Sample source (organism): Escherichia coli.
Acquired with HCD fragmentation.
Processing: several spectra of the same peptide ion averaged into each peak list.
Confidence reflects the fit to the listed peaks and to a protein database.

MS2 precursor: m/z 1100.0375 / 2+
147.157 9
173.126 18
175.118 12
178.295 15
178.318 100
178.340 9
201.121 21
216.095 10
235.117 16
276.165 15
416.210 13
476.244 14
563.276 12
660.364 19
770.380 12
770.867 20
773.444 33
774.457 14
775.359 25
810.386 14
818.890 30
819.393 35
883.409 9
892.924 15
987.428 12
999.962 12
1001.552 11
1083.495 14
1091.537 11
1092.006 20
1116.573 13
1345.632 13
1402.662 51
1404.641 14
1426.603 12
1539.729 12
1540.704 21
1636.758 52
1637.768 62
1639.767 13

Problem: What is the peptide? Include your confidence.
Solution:
#1 TVTNFPHGNDDIDIALAETR (99%)

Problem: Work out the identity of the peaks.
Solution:
a2+	173.13
y1+	175.12
b2+	201.12
int(TN)	216.10
int(PH)	235.12
y2+	276.17
b4+	416.21
y4+	476.24
b5+	563.28
y6+	660.36
y14++	770.38
y7+	773.44
y7+ iso1	774.46
y15-NH3++	810.39
y15++	818.89
y15++ iso1	819.39
y16-H2O++	883.41
y18++	999.96
y9+	1001.55
b10+	1083.50
p-NH3++	1091.54
y10+	1116.57
y12+	1345.63
y13+	1402.66
b13+	1426.60
b14+	1539.73
y15+	1636.76
y15+ iso1	1637.77

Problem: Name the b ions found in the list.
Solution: b2, b4, b5, b10, b13 and b14.

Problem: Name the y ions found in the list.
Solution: y1, y2, y4, y6, y7, y9, y10, y12, y13, y14, y15 and y18.